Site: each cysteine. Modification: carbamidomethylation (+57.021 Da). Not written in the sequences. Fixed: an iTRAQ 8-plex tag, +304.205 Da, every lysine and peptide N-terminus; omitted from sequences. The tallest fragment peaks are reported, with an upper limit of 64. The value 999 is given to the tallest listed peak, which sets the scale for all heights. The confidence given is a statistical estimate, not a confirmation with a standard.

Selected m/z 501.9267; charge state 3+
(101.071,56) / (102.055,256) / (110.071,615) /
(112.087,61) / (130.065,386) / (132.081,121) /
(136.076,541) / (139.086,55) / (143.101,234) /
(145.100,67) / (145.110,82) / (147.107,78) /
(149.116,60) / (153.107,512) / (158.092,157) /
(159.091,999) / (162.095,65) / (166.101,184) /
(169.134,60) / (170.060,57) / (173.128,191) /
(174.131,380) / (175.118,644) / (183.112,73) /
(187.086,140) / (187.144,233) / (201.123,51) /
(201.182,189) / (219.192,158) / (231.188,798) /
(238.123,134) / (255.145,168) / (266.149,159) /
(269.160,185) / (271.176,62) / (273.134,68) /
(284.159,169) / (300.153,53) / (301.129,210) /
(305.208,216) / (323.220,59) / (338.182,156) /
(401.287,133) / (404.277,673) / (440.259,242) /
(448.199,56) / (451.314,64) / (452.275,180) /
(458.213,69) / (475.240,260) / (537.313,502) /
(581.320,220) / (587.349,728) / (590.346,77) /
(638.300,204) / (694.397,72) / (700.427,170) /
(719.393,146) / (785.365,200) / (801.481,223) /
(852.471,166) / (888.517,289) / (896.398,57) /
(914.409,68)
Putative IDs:
  VWEFYHYR - high, 99%
Mods: only the fixed ones | Calculated mass: 1502.7613 Da | Bonds covered: 7 of 7 | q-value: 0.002 | Observed mass: 1502.758 Da
Matched peaks: {"175.118": "y1", "338.182": "y2", "475.240": "y3", "238.123": "y3^2+", "638.300": "y4", "785.365": "y5", "914.409": "y6", "404.277": "b1", "590.346": "b2", "719.393": "b3", "158.092": "y1-NH3", "458.213": "y3-NH3", "896.398": "y6-H2O", "102.055": "E immonium", "110.071": "H immonium", "112.087": "R-NH3 immonium", "136.076": "Y immonium", "159.091": "W immonium", "305.208": "intact tag"}

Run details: Cleavage enzyme: trypsin. Source instrument: Q Exactive.